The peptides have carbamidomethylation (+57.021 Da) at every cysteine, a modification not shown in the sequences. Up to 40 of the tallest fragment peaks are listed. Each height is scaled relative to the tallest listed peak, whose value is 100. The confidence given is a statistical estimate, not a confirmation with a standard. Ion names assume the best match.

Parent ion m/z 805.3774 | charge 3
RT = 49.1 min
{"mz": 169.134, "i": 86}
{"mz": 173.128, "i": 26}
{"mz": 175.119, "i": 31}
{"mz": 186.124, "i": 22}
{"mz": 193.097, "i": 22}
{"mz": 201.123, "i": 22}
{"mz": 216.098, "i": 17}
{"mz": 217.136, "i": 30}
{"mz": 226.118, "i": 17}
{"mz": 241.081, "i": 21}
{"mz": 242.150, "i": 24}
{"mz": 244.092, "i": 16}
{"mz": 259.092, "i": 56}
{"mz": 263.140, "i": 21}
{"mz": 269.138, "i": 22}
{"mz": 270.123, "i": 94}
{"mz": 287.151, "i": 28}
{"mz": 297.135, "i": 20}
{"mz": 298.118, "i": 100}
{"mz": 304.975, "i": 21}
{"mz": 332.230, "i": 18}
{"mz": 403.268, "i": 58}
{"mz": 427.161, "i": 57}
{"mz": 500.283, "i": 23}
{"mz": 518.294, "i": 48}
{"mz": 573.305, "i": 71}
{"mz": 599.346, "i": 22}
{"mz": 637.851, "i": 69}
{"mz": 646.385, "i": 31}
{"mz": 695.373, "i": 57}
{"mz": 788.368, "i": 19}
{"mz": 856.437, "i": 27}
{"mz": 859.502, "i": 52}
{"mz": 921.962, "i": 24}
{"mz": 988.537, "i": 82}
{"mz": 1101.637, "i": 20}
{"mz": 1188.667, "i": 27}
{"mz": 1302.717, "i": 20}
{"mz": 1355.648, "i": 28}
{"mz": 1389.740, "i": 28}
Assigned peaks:
332.230,y3
403.268,y4
518.294,y5
646.385,y6
859.502,y8
988.537,y9
1101.637,y10
1188.667,y11
1302.717,y12
1389.740,y13
695.373,y13 2+
500.283,y5-H2O
297.135,b2-H2O
298.118,b2-NH3
427.161,b3-NH3
287.151,a2
173.128,int(SL-CO)
186.124,int(GK)
201.123,int(SL)
216.098,int(EN-CO)
241.081,int(EE-H2O)
244.092,int(EN)
259.092,int(EE)
Hits: {"QWEEMTGYSNSLENVKDAGKK": "90%"}
Modified residues: none
Monoisotopic mass: 2413.1220 Da
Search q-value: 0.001
Protein: Septin-7 (DPMN_193082, A0A9D3Y618)
Location: 469-489

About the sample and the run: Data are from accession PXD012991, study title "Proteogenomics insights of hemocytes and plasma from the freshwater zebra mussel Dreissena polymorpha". The origin of the sample is Dreissena polymorpha. Proteins were digested with trypsin. Measured on Q Exactive.